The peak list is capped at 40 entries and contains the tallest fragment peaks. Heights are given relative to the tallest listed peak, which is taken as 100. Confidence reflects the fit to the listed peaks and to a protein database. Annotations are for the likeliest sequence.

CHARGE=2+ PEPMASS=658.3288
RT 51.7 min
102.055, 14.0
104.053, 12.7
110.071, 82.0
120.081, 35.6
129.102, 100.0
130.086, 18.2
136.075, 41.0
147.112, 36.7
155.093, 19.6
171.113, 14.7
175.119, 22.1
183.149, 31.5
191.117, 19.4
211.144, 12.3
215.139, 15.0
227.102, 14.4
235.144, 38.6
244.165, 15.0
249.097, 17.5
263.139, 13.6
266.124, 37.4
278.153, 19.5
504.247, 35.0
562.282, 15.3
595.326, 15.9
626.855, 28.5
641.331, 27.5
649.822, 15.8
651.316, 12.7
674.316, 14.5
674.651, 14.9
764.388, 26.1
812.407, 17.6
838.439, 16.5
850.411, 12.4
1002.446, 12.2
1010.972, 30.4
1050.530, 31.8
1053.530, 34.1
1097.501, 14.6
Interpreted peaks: 147.11 y1 +K, 278.15 y2 +M, 504.25 y4 +PE, 651.32 y5 +F, 850.41 y7 +AQ, 1050.53 y9 +SI, 266.12 b2 +HQ, 812.41 b7, 129.10 y1-18, 130.09 y1-17, 249.10 b2-17, 102.06 E immonium, 104.05 M immonium, 110.07 H immonium, 120.08 F immonium
Candidate peptides:
* HQSIAQFPEMK, probability 0.99
PTMs: none; Monoisotopic mass: 1314.6391 Da; Precursor mass error: +3.0 ppm; Share of listed intensity explained: 48%; Backbone bonds with an ion: 6 of 10; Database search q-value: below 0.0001; Measured neutral mass: 1314.643 Da; Residues whose order the peaks leave open: H1-Q2, S3-I4, A5-Q6, P8-E9

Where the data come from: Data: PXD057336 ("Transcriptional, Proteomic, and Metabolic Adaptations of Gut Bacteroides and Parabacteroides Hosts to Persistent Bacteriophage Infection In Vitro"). The peptides come from proteins digested with trypsin. The peptide ions were fragmented by HCD; the mass spectrometer was Orbitrap Exploris 480.